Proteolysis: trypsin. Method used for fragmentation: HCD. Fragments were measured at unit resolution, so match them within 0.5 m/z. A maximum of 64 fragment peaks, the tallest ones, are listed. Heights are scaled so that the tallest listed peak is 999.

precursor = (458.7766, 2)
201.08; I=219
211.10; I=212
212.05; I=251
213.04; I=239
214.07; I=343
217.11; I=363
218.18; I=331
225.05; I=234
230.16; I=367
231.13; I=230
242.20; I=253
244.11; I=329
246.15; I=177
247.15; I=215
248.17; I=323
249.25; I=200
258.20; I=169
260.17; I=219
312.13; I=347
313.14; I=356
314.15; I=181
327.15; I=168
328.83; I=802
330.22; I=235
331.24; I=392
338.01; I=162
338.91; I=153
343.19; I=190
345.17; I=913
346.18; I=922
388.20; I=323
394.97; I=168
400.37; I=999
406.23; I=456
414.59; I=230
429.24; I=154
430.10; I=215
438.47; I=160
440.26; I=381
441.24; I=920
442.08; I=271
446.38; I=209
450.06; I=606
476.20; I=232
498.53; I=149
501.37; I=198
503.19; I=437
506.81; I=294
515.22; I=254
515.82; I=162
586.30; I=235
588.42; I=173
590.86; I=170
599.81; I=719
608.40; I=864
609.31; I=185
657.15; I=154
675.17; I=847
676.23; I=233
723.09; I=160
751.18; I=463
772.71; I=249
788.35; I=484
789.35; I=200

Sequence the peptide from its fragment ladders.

Precursor (2+) at m/z 458.7766: neutral mass 915.539 Da.

Here is the y series, read from the C-terminus and starting from water plus a proton (19.018):
y(n) 331.24: +312.22 = maybe R + R
y(n) 446.38: +115.14 = D
y(n) 588.42: +142.04 = maybe A + A
y(n) 675.17: +86.75 = S
y(n) 788.35: +113.18 = L/I
Going from the last y ion to the whole peptide (MH+): 128.20 = K/Q

From a start of one proton (1.007), the b ions read from the N-terminal end:
b2 242.20: +241.19 = a gap (could be K/Q + L/I, in either order)
b4 400.37: +158.17 = a gap (could be A + S, or G + T, in either order)
b(n) 586.30: +185.93 = a gap (could be W, or A + D, or E + G, or S + V, in either order)
(MH+ - H2O) less the final b ion: 312.24 = maybe R + R

Between the cleavages of b 400.37 and y 588.42, by the precursor mass: 71.24 = A
Between the cleavages of b 400.37 and y 446.38, by the precursor mass: 70.80 = A

These singly charged ions give only part of the sequence: (K/Q)LSAAD<gap 312.22>. Any L could be I.

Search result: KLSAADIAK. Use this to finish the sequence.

- IAK: calculated 312.216, observed 312.22
Peptide mass: 915.539 Da (calculated).

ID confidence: almost certain, 99%
Assignments:
400.37: b4
675.17: y7
450.06: precursor-H2O^2
788.35: y8
331.24: y3
313.14: y3-H2O
312.13: b3-NH3
214.07: a2
242.20: b2
586.30: b6
225.05: b2-NH3
676.23: y7+i
446.38: y4
789.35: y8+i
588.42: y6
394.97: y8^2
429.24: y4-NH3